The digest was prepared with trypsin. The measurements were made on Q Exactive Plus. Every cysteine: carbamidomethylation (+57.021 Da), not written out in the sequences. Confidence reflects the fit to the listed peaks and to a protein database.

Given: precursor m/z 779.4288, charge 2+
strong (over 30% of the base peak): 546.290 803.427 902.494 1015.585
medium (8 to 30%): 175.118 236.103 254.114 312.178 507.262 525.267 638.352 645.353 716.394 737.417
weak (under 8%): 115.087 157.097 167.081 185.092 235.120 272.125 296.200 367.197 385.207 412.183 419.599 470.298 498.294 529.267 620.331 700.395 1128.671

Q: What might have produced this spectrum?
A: GTPSSLLVSAVPHHR, 99%

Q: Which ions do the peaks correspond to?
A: internal PS-CO 157.097; internal PS-H2O 167.081; y1 175.118; internal PS 185.092; internal PH 235.120; internal PSS-H2O 254.114; internal PSS 272.125; y2 312.178; internal PSSL 385.207; b5-H2O 412.183; internal PSSLL 498.294; b6-H2O 525.267; y4-NH3 529.267; y4 546.290; b7-H2O 638.352; y5 645.353; y13^2 700.395; y6 716.394; b8-H2O 737.417; y7 803.427; y8 902.494; y9 1015.585; y10 1128.671

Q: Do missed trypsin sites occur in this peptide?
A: Missed sites: 0.